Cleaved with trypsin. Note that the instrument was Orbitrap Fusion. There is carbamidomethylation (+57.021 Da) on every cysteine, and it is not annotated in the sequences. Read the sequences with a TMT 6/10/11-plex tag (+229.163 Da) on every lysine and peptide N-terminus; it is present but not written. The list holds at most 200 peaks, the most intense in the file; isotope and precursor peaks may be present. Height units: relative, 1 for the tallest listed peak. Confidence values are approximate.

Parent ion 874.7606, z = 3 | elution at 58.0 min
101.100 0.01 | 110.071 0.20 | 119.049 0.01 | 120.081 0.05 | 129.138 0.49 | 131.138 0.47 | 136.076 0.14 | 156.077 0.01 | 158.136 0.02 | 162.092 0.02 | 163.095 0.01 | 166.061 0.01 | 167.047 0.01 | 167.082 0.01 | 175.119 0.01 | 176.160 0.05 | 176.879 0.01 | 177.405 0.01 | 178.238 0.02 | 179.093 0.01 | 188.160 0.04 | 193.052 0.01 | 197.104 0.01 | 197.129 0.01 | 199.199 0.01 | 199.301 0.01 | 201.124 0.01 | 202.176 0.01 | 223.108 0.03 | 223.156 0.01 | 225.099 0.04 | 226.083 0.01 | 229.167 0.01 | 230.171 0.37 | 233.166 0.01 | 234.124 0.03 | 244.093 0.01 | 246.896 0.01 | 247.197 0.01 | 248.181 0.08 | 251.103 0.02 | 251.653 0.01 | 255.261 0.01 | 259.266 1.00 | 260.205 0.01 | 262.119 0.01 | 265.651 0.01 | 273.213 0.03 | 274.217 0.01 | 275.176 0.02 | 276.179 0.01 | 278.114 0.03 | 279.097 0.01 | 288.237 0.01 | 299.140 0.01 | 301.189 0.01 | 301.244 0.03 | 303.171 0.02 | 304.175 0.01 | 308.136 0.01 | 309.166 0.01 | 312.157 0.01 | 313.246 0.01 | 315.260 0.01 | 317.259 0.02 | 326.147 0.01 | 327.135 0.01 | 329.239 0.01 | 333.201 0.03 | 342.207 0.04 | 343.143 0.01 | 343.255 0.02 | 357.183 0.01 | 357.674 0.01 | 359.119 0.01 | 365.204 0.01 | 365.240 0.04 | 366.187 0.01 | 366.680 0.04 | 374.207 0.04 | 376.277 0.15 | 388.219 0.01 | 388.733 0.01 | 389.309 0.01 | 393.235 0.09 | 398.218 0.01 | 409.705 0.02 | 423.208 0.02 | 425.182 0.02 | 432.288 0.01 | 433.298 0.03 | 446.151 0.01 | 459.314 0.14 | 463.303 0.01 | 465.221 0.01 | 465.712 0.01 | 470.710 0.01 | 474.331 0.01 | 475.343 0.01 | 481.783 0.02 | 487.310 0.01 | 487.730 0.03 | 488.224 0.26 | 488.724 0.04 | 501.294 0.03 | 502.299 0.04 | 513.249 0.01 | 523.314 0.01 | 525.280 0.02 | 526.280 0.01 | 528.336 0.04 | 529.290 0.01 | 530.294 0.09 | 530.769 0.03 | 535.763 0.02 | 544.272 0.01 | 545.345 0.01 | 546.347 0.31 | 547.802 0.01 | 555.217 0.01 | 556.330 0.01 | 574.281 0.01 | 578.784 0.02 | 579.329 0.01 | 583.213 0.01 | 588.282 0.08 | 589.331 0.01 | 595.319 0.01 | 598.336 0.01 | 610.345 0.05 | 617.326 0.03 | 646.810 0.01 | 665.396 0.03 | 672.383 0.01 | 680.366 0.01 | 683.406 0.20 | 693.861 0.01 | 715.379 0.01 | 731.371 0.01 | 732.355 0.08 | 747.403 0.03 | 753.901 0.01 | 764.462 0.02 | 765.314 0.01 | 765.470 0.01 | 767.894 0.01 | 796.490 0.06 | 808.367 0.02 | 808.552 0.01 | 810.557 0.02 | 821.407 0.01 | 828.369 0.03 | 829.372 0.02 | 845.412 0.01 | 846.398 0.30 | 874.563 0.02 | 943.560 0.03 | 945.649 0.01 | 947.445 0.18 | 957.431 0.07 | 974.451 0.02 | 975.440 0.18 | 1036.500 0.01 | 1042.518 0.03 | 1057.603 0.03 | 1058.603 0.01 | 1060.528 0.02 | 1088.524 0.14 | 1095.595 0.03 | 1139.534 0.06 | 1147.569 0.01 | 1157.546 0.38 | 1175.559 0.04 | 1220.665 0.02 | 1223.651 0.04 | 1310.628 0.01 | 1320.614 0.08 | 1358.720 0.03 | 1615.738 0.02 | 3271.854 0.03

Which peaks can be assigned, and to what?
376.28 [y1], 523.31 [y2], 610.35 [y3], 747.40 [y4], 374.21 [y4 2+], 393.24 [b1], 530.29 [b2], 265.65 [b2 2+], 617.33 [b3], 309.17 [b3 2+], 731.37 [b4], 366.19 [b4 2+], 846.40 [b5], 975.44 [b6], 488.22 [b6 2+], 1088.52 [b7], 1175.56 [b8], 588.28 [b8 2+], 1615.74 [b11], 808.37 [b11 2+], 459.31 [y2-CH4SO], 546.35 [y3-CH4SO], 683.41 [y4-CH4SO], 342.21 [y4-CH4SO 2+], 365.20 [y4-H2O 2+], 796.49 [y5-CH4SO], 943.56 [y6-CH4SO], 1057.60 [y7-CH4SO], 1220.67 [y8-CH4SO], 357.18 [b4-H2O 2+], 357.67 [b4-NH3 2+], 957.43 [b6-H2O], 535.76 [b7-H2O 2+], 1157.55 [b8-H2O], 1320.61 [b9-H2O], 365.24 [a1], 502.30 [a2], 589.33 [a3], 947.45 [a6], 1060.53 [a7], 1147.57 [a8], 197.10 [int. HS-CO], 201.12 [int. IS], 223.11 [int. SY-CO], 225.10 [int. HS], 234.12 [int. NF-CO], 251.10 [int. SY], 262.12 [int. NF], 278.11 [int. YN], 299.14 [int. YY-CO], 327.14 [int. YY], 359.12 [int. NDE], 398.22 [int. FLH], 425.18 [int. YNF], 446.15 [int. SNDE], 110.07 [immonium H], 120.08 [immonium F], 136.08 [immonium Y], 230.17 [tag ion], 129.14 [reporter ion], 131.14 [reporter ion], 488.72 [b6 2+ iso1], 1058.60 [y7-CH4SO iso1]

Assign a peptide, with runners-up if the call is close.
YHSNDEISYYNFLHSM(+15.99)K
Reliability: near certain, 99%
Other candidates: -

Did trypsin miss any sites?
None.

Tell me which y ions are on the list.
y1, y2, y3 and y4.